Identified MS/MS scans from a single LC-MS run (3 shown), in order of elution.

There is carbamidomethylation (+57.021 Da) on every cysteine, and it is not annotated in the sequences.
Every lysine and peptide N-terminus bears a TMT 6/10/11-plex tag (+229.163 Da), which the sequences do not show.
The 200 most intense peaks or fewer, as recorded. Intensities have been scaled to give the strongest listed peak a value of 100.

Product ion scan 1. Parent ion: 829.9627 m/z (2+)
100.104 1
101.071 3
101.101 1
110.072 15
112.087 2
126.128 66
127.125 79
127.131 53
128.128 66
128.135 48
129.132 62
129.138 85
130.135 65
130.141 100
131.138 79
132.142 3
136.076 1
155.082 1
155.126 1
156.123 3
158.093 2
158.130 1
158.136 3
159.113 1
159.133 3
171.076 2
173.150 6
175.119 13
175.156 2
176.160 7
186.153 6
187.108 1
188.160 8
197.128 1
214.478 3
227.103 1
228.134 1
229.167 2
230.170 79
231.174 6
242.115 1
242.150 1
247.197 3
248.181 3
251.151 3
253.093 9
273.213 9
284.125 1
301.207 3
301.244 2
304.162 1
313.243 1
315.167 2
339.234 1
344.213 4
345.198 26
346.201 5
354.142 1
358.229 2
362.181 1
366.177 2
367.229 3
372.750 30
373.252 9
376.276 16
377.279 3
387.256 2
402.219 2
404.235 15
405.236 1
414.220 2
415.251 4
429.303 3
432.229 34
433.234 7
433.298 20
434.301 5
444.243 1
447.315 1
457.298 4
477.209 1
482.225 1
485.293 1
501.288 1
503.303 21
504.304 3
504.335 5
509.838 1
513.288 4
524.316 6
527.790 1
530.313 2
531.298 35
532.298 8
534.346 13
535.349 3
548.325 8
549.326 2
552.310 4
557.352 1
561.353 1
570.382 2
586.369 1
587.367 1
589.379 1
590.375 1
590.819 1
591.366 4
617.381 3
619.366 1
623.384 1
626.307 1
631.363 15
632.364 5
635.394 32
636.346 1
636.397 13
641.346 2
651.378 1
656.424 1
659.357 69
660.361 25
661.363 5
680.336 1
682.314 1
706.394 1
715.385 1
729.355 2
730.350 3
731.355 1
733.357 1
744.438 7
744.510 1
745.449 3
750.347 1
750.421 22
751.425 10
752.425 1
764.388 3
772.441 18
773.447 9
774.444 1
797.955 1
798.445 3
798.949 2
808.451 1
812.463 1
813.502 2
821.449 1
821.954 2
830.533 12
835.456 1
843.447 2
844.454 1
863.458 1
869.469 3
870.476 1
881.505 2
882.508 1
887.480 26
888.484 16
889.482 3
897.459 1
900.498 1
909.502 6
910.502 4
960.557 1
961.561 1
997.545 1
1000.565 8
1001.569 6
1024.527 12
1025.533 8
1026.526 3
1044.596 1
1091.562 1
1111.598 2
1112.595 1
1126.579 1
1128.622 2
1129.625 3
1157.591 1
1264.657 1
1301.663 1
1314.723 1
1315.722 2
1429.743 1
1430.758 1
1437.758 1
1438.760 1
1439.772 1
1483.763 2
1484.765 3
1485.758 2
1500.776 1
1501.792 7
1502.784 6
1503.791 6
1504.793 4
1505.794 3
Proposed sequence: DSVQIHDTTGK, almost certain
PTMs: only the fixed ones; Calculated monoisotopic mass: 1657.9041 Da; From protein: Fibrinogen gamma chain (Fgg, Q8VCM7)
Fragment matches:
ion	m/z
y(1) +K	376.276
y(2) +G	433.298
y(3) +T	534.346
y(4) +T	635.394
y(5) +D	750.421
y(6) +H	887.480
y(6)²⁺	444.243
y(7) +I	1000.565
y(8) +Q	1128.622
y(10) +SV	1314.723
b(1) +D	345.198
b(2) +S	432.229
b(3) +V	531.298
b(4) +Q	659.357
b(5) +I	772.441
b(6) +H	909.502
b(7) +D	1024.527
y(4)-H2O	617.381
y(6)-H2O	869.469
y(8)-NH3	1111.598
b(2)-H2O	414.220
b(3)-H2O	513.288
b(4)-H2O	641.346
a(2)	404.235
a(3)	503.303
a(4)	631.363
a(6)	881.505
parent-NH3²⁺	821.449
internal SV-CO	159.113
internal SV	187.108
internal VQ	228.134
internal QI	242.150
internal IH	251.151
internal HD	253.093
internal SVQ	315.167
internal HDT	354.142
internal IHD	366.177
Q immonium	101.071
H immonium	110.072
tag ion	230.170
tag reporter	126.128
tag reporter	127.125
tag reporter	127.131
tag reporter	128.128
tag reporter	128.135
tag reporter	129.132
tag reporter	129.138
tag reporter	130.135
tag reporter	130.141
tag reporter	131.138
tag reporter+i	132.142
tag ion+i	231.174
b(1)+i	346.201
y(1)+i	377.279
a(2)+i	405.236
b(2)+i	433.234
y(2)+i	434.301
a(3)+i	504.304
b(3)+i	532.298
y(3)+i	535.349
a(4)+i	632.364
y(4)+i	636.397
b(4)+i	660.361
b(4)+2i	661.363
y(5)+i	751.425
y(5)+2i	752.425
b(5)+i	773.447
b(5)+2i	774.444
y(6)-H2O+i	870.476
a(6)+i	882.508
y(6)+i	888.484
y(6)+2i	889.482
b(6)+i	910.502
y(7)+i	1001.569
b(7)+i	1025.533
y(8)-NH3+i	1112.595
y(8)+i	1129.625

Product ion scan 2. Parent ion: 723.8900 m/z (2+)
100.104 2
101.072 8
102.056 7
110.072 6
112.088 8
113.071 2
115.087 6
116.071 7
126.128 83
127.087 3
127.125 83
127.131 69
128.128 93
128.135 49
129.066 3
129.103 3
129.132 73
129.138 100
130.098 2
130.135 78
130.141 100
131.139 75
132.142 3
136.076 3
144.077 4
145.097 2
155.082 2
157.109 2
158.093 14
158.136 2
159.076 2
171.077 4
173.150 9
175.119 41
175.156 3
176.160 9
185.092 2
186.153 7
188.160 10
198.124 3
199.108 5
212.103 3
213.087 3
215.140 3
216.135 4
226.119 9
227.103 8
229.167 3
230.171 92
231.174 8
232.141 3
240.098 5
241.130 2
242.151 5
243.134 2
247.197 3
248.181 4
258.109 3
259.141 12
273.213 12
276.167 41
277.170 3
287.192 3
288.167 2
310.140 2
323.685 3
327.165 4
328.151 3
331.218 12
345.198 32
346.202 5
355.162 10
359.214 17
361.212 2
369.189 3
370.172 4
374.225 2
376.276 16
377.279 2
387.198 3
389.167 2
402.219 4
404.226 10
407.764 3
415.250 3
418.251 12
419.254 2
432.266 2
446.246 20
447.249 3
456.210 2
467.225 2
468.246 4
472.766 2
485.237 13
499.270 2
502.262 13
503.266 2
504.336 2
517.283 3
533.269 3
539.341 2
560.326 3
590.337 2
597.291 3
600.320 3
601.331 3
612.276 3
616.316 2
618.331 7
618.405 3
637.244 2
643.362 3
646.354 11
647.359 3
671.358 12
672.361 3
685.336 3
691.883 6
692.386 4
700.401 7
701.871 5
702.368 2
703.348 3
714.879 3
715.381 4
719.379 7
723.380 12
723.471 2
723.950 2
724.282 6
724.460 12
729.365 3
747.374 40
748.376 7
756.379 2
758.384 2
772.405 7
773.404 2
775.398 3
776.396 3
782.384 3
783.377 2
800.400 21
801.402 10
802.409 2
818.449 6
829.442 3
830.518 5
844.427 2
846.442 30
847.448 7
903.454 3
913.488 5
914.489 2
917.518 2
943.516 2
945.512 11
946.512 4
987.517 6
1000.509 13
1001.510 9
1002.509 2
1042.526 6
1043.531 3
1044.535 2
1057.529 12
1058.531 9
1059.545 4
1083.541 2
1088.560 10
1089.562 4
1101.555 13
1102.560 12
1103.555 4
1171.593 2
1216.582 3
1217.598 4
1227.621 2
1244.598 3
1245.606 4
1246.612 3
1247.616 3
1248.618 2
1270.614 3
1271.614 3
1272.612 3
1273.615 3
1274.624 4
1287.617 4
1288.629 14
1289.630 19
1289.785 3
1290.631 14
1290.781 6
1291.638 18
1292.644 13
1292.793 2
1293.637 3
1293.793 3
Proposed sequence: ETGTEVVPETR, almost certain
PTMs: only the fixed ones; Calculated monoisotopic mass: 1445.7565 Da; From protein: KN motif and ankyrin repeat domain-containing protein 3 (Kank3, Q9Z1P7)
Fragment matches:
ion	m/z
y(1) +R	175.119
y(2) +T	276.167
y(4) +PE	502.262
y(5) +V	601.331
y(6) +V	700.401
y(7) +E	829.442
y(9) +GT	987.517
y(10) +T	1088.560
b(1) +E	359.214
b(3) +TG	517.283
b(4) +T	618.331
b(5) +E	747.374
b(6) +V	846.442
b(7) +V	945.512
y(1)-H2O	157.109
y(1)-NH3	158.093
y(2)-NH3	259.141
y(3)-H2O	387.198
y(4)-NH3	485.237
b(3)-H2O	499.270
b(4)-H2O	600.320
b(5)-H2O	729.365
a(1)	331.218
a(2)	432.266
a(4)	590.337
a(5)	719.379
a(6)	818.449
a(7)	917.518
parent-H2O²⁺	714.879
parent-NH3²⁺	715.381
internal PET-H2O	310.140
internal PET	328.151
internal TGTE	389.167
E immonium	102.056
R-NH3 immonium	112.088
tag ion	230.171
tag reporter	126.128
tag reporter	127.125
tag reporter	127.131
tag reporter	128.128
tag reporter	128.135
tag reporter	129.132
tag reporter	129.138
tag reporter	130.135
tag reporter	130.141
tag reporter	131.139
tag reporter+i	132.142
tag ion+i	231.174
y(2)+i	277.170
y(4)+i	503.266
b(5)+i	748.376
b(6)+i	847.448
b(7)+i	946.512
y(10)+i	1089.562
Likely also present: DTPQELEQTR, 2+, precursor 723.38. Ions: y(3) 404.226, b(2) 446.246, y(4) 533.269, y(5) 646.354, b(4) 671.358, y(6) 775.398, b(5) 800.400, y(7) 903.454, b(6) 913.488, y(8) 1000.509, b(7) 1042.526, y(9) 1101.555

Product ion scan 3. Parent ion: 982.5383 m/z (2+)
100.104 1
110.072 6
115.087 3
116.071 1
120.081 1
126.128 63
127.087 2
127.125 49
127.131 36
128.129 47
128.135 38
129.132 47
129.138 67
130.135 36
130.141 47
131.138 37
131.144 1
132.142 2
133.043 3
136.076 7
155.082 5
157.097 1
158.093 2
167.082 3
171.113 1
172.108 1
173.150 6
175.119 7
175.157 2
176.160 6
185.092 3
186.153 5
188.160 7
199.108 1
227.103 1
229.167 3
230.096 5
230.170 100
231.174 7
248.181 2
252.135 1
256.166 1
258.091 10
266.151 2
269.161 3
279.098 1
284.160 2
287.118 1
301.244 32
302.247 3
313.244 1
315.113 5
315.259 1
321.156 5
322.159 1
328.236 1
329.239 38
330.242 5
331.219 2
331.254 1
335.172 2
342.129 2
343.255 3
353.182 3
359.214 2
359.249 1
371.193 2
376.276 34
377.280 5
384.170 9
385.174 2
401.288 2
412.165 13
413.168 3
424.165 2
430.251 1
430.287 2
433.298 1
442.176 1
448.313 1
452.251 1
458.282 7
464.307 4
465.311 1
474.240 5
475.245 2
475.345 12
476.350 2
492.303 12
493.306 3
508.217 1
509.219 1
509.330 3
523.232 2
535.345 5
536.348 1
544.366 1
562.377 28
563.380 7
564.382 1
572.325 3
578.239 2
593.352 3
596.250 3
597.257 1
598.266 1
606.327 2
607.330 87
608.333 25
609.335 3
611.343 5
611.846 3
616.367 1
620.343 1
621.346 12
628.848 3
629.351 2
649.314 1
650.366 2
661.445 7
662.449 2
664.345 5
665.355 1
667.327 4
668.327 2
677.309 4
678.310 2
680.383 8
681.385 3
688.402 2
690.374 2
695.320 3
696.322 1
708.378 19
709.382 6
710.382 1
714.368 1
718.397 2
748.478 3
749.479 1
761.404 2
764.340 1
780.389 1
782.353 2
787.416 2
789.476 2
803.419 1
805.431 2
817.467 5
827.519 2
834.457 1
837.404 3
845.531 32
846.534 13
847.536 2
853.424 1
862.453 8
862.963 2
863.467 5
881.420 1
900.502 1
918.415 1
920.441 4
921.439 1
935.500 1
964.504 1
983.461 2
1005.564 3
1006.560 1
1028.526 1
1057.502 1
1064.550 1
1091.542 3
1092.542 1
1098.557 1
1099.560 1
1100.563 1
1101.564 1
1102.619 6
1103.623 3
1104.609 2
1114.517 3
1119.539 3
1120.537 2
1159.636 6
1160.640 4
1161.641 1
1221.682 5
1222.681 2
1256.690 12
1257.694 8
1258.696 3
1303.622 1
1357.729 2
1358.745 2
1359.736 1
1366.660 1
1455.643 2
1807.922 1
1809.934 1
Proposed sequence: VYDTPGPCPSVSVK, almost certain
PTMs: only the fixed ones; Calculated monoisotopic mass: 1963.0490 Da; From protein: Titin (Ttn, A2ASS6)
Fragment matches:
ion	m/z
y(1) +K	376.276
y(2) +V	475.345
y(3) +S	562.377
y(4) +V	661.445
y(5) +S	748.478
y(6) +P	845.531
y(7) +C	1005.564
y(8) +P	1102.619
y(9) +G	1159.636
y(10) +P	1256.690
y(10)²⁺	628.848
y(11) +T	1357.729
b(1) +V	329.239
b(2) +Y	492.303
b(3) +D	607.330
b(4) +T	708.378
b(5) +P	805.431
b(6) +G	862.453
b(8) +PC	1119.539
b(10) +PS	1303.622
y(1)-NH3	359.249
y(3)-H2O	544.366
y(6)-H2O	827.519
b(4)-H2O	690.374
b(5)-H2O	787.416
a(1)	301.244
a(2)	464.307
a(4)	680.383
a(6)	834.457
a(8)	1091.542
internal PG-CO	127.087
internal PG	155.082
internal PS-CO	157.097
internal PS-H2O	167.082
internal TP-CO	171.113
internal PS	185.092
internal TP	199.108
internal PC-CO	230.096
internal PGP	252.135
internal PC	258.091
internal PSV-H2O	266.151
internal YD	279.098
internal PSV	284.160
internal GPC	315.113
internal TPGP	353.182
internal PSVS	371.193
internal PGPC	412.165
internal PCPS	442.176
internal PGPCP	509.219
internal PGPCPS	596.250
C(cam) immonium	133.043
Y immonium	136.076
tag ion	230.170
tag reporter	126.128
tag reporter	127.125
tag reporter	127.131
tag reporter	128.129
tag reporter	128.135
tag reporter	129.132
tag reporter	129.138
tag reporter	130.135
tag reporter	130.141
tag reporter	131.138
tag reporter	131.144
tag reporter+i	132.142
tag ion+i	231.174
a(1)+i	302.247
b(1)+i	330.242
y(1)+i	377.280
internal PGPC+i	413.168
a(2)+i	465.311
y(2)+i	476.350
b(2)+i	493.306
y(3)+i	563.380
y(3)+2i	564.382
internal PGPCPS+i	597.257
b(3)+i	608.333
b(3)+2i	609.335
y(10)²⁺+i	629.351
y(4)+i	662.449
a(4)+i	681.385
b(4)+i	709.382
b(4)+2i	710.382
y(5)+i	749.479
y(6)+i	846.534
y(6)+2i	847.536
y(7)+i	1006.560
a(8)+i	1092.542
y(8)+i	1103.623
b(8)+i	1120.537
y(9)+i	1160.640
y(9)+2i	1161.641
y(10)+i	1257.694
y(10)+2i	1258.696

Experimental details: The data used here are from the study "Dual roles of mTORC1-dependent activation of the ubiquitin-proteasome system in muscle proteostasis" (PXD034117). Species of origin: Mus musculus. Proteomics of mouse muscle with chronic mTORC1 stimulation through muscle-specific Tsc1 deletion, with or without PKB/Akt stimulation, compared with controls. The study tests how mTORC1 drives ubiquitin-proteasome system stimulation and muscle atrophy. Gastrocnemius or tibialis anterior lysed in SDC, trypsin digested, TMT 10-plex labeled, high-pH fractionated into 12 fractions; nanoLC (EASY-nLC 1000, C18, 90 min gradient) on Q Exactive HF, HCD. Recorded for this sample: material: skeletal muscle. Enzymatic digestion was performed using trypsin. Data were collected on Q Exactive HF.